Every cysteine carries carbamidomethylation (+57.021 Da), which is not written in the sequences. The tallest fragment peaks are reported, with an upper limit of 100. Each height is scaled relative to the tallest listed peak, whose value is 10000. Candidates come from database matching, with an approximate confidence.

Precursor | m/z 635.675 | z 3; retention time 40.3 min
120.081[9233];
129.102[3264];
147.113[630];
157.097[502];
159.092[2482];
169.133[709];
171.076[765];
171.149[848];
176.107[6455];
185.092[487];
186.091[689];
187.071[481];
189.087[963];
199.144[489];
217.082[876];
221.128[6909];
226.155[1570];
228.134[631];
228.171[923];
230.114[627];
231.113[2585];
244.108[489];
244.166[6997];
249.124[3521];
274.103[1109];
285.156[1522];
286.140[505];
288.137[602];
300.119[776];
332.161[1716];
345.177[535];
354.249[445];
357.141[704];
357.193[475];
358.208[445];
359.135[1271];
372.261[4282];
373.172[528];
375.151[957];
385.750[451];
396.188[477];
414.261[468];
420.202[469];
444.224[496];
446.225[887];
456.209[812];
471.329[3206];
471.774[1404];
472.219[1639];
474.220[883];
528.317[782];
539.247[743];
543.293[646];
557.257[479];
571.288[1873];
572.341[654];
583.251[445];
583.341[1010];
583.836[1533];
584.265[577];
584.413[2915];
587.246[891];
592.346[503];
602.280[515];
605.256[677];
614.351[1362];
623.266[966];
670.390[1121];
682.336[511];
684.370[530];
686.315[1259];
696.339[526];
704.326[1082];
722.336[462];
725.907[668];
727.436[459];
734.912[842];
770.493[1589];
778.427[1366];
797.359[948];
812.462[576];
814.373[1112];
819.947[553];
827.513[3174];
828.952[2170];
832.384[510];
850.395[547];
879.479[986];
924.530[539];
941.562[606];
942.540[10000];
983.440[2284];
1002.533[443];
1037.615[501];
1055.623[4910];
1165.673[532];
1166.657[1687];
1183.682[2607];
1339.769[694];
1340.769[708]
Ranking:
- FTTSEGVQLN(+0.98)GWIVKPK 99%
PTMs: deamidation on N10
Calculated monoisotopic mass: 1904.0044 Da
Backbone bonds with an ion: 16 of 16
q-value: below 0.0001
Neutral mass: 1904.003 Da
Order not fixed by the main ion series: none
Identified fragments:
m/z 147.11: y1
m/z 244.17: y2
m/z 372.26: y3
m/z 471.33: y4
m/z 584.41: y5
m/z 770.49: y6
m/z 385.75: y6++
m/z 827.51: y7
m/z 414.26: y7++
m/z 942.54: y8
m/z 471.77: y8++
m/z 1055.62: y9
m/z 528.32: y9++
m/z 1183.68: y10
m/z 592.35: y10++
m/z 1339.77: y12
m/z 670.39: y12++
m/z 734.91: y13++
m/z 778.43: y14++
m/z 828.95: y15++
m/z 879.48: y16++
m/z 249.12: b2
m/z 623.27: b6
m/z 722.34: b7
m/z 850.40: b8
m/z 129.10: y1-H2O
m/z 226.16: y2-H2O
m/z 354.25: y3-H2O
m/z 1166.66: y10-NH3
m/z 583.84: y10-NH3++
m/z 725.91: y13-H2O++
m/z 819.95: y15-H2O++
m/z 231.11: b2-H2O
m/z 332.16: b3-H2O
m/z 605.26: b6-H2O
m/z 704.33: b7-H2O
m/z 832.38: b8-H2O
m/z 221.13: a2
m/z 157.10: internal GV
m/z 171.08: internal TS-H2O
m/z 187.07: internal EG
m/z 189.09: internal TS
m/z 217.08: internal SE
m/z 228.13: internal VQ
m/z 228.17: internal VK
m/z 244.11: internal GW
m/z 274.10: internal SEG
m/z 285.16: internal GVQ
m/z 286.14: internal EGV
m/z 357.19: internal GWI
m/z 359.14: internal N(+0.98)GW
m/z 373.17: internal SEGV
m/z 375.15: internal TSEG
m/z 472.22: internal LN(+0.98)GW
m/z 120.08: F immonium
m/z 159.09: W immonium
m/z 1340.77: y12 iso1

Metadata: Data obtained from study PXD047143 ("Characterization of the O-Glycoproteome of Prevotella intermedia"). Organism of origin: Prevotella intermedia ATCC 25611 = DSM 20706. The digesting enzyme was trypsin. MS/MS acquired on Orbitrap Fusion Lumos.